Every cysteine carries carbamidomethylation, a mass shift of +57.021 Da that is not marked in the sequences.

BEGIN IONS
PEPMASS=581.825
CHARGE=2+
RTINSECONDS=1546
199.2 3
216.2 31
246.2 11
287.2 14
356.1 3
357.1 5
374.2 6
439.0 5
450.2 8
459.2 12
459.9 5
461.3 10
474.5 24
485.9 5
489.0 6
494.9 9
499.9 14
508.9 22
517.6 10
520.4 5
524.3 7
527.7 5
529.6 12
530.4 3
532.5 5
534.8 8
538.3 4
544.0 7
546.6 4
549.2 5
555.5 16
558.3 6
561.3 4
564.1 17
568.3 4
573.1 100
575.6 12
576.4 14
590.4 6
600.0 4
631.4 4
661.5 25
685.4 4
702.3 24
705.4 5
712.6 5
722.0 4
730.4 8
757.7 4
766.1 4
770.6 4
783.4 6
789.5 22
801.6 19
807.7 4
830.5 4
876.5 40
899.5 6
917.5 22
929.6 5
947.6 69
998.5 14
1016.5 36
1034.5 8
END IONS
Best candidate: SQASKAESKVK
Estimated confidence: 0.99
Modifications: none; Elemental formula: C48H87N15O18; Explained intensity: 62%; Bond coverage: 8 of 10; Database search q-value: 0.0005; Protein match: Synaptopodin 2-like protein (SYNPO2L, A0A6J0TH30); Location: 888-898; Species: Pogona vitticeps; Precursor neutral mass: 1161.635 Da
What each peak is:
199.2: b2-NH3
216.2: b2
246.2: y2
287.2: b3
356.1: b4-H2O
357.1: b4-NH3
461.3: y4
474.5: y9 2+
508.9: b10 2+
573.1: p-H2O 2+
590.4: y5
661.5: y6
685.4: b7-NH3
702.3: b7
789.5: y7
876.5: y8
899.5: b9-H2O
917.5: b9
929.6: y9-H2O
947.6: y9
998.5: b10-H2O
1016.5: b10

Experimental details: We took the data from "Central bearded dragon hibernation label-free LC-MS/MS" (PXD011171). The sample was prepared from Pogona vitticeps. Protease: trypsin. Instrument used: Orbitrap Fusion Lumos. MS2 resolution: low (0.5 m/z tolerance).